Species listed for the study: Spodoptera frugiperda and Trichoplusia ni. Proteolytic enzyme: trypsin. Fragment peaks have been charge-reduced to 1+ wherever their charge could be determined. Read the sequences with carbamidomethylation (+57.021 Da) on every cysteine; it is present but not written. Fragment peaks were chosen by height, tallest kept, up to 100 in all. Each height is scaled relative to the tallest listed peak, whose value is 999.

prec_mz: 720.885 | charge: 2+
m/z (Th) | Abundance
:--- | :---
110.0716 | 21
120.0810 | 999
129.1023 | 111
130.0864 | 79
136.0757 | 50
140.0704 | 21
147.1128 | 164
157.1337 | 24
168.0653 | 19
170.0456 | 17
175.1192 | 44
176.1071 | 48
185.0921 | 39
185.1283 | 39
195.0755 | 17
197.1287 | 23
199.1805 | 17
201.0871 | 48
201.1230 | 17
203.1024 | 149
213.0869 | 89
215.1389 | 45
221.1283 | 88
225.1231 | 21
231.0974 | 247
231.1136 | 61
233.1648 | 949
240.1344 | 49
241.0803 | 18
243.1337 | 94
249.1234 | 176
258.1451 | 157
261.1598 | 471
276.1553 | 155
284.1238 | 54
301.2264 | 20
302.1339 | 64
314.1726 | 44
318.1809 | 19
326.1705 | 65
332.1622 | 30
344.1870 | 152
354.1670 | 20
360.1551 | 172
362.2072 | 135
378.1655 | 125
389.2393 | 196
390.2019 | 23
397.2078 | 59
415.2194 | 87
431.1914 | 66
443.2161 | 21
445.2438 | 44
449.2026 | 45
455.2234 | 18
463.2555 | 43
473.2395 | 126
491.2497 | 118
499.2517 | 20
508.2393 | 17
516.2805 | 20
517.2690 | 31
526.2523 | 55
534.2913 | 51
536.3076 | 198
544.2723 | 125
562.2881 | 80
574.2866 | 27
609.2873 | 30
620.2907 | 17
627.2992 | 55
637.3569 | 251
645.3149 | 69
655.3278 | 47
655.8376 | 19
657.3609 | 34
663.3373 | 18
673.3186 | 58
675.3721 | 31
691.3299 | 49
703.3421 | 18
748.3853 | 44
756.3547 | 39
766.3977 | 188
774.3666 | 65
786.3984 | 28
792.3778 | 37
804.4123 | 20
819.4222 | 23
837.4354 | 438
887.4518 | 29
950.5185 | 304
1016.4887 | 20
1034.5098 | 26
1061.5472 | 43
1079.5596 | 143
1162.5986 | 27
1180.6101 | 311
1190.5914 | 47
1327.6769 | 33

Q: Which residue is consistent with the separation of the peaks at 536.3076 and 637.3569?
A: Gap: 101.0493 | Match: threonine (T) | Residue mass: 101.0477

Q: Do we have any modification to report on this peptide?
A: No reportable modification.

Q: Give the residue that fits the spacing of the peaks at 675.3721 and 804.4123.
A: The gap comes to 129.0402. The residue that fits is glutamate (E), residue mass 129.0426.

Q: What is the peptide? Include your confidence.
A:
#1 IFTELAETFLEK 99%

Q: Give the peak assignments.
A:
| m/z | ion |
|---|---|
| 120.08 | imm(F) |
| 129.10 | y1-H2O |
| 130.09 | y1-NH3 |
| 147.11 | y1 |
| 157.13 | int. LA-CO |
| 185.13 | int. LA |
| 201.09 | int. AE |
| 203.10 | int. TE-CO |
| 213.09 | int. TE-H2O |
| 215.14 | int. EL-CO |
| 221.13 | int. FT-CO |
| 225.12 | int. EL-H2O |
| 231.10 | int. TE |
| 231.11 | int. FT-H2O |
| 233.16 | a2 |
| 243.13 | int. EL |
| 249.12 | int. FT |
| 258.15 | y2-H2O |
| 261.16 | b2 |
| 276.16 | y2 |
| 284.12 | int. AET-H2O |
| 302.13 | int. AET |
| 314.17 | int. ELA |
| 360.16 | int. FTE-H2O |
| 362.21 | b3 |
| 378.17 | int. FTE |
| 389.24 | y3 |
| 390.20 | int. FLE |
| 415.22 | int. TELA |
| 443.22 | int. ELAE |
| 449.20 | int. AETF |
| 463.26 | a4 |
| 473.24 | b4-H2O |
| 491.25 | b4 |
| 536.31 | y4 |
| 637.36 | y5 |
| 657.36 | b6-H2O |
| 675.37 | b6 |
| 748.39 | y6-H2O |
| 766.40 | y6 |
| 786.40 | b7-H2O |
| 804.41 | b7 |
| 819.42 | y7-H2O |
| 837.44 | y7 |
| 887.45 | b8-H2O |
| 950.52 | y8 |
| 1034.51 | b9-H2O |
| 1061.55 | y9-H2O |
| 1079.56 | y9 |
| 1162.60 | y10-H2O |
| 1180.61 | y10 |
| 1327.68 | y11 |

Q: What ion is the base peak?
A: The ion imm(F) accounts for m/z 120.0810: the immonium ion of phenylalanine.

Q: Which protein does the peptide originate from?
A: Transportin-3 (LOC118264968, A0A9R0EH09, Spodoptera frugiperda), residues 294 to 305; it is shared, with other genes numbering 1.

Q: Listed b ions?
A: b2, b3, b4, b6 and b7.

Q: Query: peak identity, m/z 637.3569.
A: The signal at m/z 637.3569 is annotated y5: the last 5 residues (TFLEK), charge 1+.